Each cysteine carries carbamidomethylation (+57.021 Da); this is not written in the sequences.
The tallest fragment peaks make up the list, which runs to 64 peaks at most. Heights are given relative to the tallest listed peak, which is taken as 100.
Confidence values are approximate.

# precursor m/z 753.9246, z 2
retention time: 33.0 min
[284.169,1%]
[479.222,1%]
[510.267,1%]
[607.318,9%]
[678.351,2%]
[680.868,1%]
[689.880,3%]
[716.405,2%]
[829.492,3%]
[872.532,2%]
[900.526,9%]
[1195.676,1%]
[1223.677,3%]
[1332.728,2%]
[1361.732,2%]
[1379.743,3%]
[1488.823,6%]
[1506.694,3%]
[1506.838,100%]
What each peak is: y2 (284.169), y4 (510.267), y5 (607.318), y6 (678.351), b12²⁺ (680.868), b6 (716.405), b7 (829.492), a8 (872.532), b8 (900.526), a11 (1195.676), b11 (1223.677), y12-H2O (1332.728), prec (1506.838)
Possible sequences:
1) RPSVYILAPPEHK	99%
Modifications: none; Cleavages seen: 6 of 12; Precursor neutral mass: 1505.835 Da

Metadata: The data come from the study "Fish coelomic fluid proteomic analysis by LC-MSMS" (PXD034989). The peptides come from proteins digested with trypsin. Tandem mass spectra were obtained on timsTOF Pro.